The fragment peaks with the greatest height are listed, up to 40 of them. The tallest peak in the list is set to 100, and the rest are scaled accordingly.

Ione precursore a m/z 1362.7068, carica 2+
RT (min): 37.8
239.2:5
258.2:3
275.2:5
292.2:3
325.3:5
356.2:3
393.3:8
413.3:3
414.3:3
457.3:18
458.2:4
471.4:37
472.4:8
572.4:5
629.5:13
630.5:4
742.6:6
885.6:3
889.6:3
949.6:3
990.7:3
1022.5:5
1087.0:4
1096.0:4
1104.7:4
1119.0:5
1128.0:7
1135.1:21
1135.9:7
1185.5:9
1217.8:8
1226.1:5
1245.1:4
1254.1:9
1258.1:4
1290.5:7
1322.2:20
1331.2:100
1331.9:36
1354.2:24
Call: AM[Oxidation]HTPKPAVGEEKDINTFLGTPVQK
Estimated probability: 99%
Modifications: oxidation on M2 | Calculated monoisotopic mass: 2723.3953 Da | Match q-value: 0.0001 | Protein match: Proliferation marker protein Ki-67 (MKI67, P46013)
Matched peaks: 258.2 y2-NH3 | 275.2 y2 | 356.2 b3 | 457.3 b4 | 458.2 b4 13C | 471.4 y4 | 472.4 y4 13C | 572.4 y5 | 629.5 y6 | 630.5 y6 13C | 742.6 y7 | 889.6 y8 | 949.6 b9 | 990.7 y9 | 1104.7 y10 | 1135.1 y21++ | 1185.5 y22++ | 1217.8 y11 | 1254.1 y23++

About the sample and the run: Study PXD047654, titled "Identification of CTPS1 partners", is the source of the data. Sample organism: Homo sapiens. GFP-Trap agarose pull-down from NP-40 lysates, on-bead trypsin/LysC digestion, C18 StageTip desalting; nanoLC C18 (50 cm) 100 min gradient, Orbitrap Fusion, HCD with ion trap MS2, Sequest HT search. Recorded for this sample: strain: HEK293T; material: cells; extract: GFP-Trap immunoprecipitate, on-bead tryptic digest. Peptides were generated by digestion with trypsin. Instrument used: Orbitrap Fusion. Fragmentation used: HCD. Fragment m/z values are accurate only to about 0.5.